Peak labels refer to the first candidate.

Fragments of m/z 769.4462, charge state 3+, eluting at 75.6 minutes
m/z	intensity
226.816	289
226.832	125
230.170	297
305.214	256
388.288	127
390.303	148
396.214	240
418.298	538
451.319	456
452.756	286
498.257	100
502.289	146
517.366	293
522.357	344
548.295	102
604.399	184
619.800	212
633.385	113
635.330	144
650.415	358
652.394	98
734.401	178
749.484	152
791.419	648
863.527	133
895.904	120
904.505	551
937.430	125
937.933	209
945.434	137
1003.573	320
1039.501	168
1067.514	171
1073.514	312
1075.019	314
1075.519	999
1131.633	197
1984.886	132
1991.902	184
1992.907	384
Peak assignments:
  451.32 y1 +K[TMTpro]
  522.36 y2 +A
  650.42 y3 +Q
  749.48 y4 +V
  863.53 y5 +N
  548.30 b3 +[TMTpro]-AGD
  635.33 b4 +S
  734.40 b5 +V
  791.42 b6 +G
  904.51 b7 +L
  1003.57 b8 +V
  1131.63 b9 +Q
  633.39 y3-NH3
  305.21 whole tag
Call: [TMTpro]-AGDSVGLVQIAQNVQAK[TMTpro]
Confidence: 99%
Modified residues: a TMTpro tag on the N-terminus and a TMTpro tag on K17
Explained intensity: 38%
Cleavages seen: 12 of 16
Taxon: Bdellovibrio bacteriovorus
Order not fixed by the main ion series: A1-D3, I10-Q12

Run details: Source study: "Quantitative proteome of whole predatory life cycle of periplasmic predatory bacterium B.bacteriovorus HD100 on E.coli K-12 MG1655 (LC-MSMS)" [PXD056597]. Sample organism: Bdellovibrio bacteriovorus HD100. Conditions of this sample: strain: HD100 and K-12 MG1655; material: cell pellet; genotype: wild type; medium: Ca/HEPES buffer. Peptides were generated by digestion with trypsin. MS/MS acquired on Orbitrap Fusion Lumos.